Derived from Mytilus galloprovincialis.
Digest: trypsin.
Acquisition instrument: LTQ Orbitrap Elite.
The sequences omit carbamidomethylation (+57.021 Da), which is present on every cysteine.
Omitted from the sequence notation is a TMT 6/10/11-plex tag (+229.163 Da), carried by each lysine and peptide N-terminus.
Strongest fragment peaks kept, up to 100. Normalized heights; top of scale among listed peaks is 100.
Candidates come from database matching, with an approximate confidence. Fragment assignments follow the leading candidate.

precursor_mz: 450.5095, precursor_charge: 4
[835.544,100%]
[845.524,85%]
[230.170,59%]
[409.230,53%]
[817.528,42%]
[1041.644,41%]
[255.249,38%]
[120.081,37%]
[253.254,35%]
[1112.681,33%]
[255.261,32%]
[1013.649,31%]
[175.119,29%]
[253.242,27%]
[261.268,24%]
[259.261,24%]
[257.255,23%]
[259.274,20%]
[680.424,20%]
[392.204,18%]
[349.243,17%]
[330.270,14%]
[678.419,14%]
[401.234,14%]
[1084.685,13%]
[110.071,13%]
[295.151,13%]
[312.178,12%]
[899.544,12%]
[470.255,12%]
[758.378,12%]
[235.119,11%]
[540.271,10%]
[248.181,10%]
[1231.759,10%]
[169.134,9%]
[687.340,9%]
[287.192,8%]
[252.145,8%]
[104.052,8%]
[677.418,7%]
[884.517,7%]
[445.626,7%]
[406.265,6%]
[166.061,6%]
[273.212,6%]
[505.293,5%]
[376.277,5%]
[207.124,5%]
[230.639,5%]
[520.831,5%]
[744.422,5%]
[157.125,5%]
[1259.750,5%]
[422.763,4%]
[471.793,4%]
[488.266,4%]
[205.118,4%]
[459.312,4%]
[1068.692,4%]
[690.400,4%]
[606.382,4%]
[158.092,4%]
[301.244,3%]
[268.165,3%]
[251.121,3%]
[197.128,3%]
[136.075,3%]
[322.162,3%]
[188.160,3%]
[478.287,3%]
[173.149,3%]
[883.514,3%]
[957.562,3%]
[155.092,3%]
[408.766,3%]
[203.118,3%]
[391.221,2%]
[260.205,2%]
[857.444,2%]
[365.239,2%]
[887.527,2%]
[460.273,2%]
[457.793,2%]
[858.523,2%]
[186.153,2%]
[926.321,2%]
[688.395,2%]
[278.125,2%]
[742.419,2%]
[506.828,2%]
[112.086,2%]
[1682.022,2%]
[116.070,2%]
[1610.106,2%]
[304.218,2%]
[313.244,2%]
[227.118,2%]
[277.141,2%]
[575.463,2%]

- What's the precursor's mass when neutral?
  Multiplying (m/z − 1.00728) by 4 gives a neutral mass of 1798.009 Da.

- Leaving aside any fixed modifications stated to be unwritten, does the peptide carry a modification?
  No, none.

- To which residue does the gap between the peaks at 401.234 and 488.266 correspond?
  The gap equals 87.032 and corresponds to serine (S), which has a residue mass of 87.032.

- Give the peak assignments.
    175.12 y1
  312.18 y2
  409.23 y3
  205.12 y3^2
  540.27 y4
  687.34 y5
  758.38 y6
  857.44 y7
  287.19 b1
  401.23 b2
  488.27 b3
  845.52 b4
  471.79 b5^2
  1041.64 b6
  1112.68 b7
  1259.75 b8
  744.42 b10^2
  158.09 y1-NH3
  295.15 y2-NH3
  391.22 y3-H2O
  392.20 y3-NH3
  470.26 b3-H2O
  460.27 a3
  817.53 a4
  1013.65 a6
  1084.69 a7
  1231.76 a8
  268.17 PVA internal
  104.05 imm M
  110.07 imm H
  112.09 imm R-NH3
  120.08 imm F
  230.17 intact tag

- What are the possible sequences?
  GNSKPVAFMPHR
Chance of being right: 90%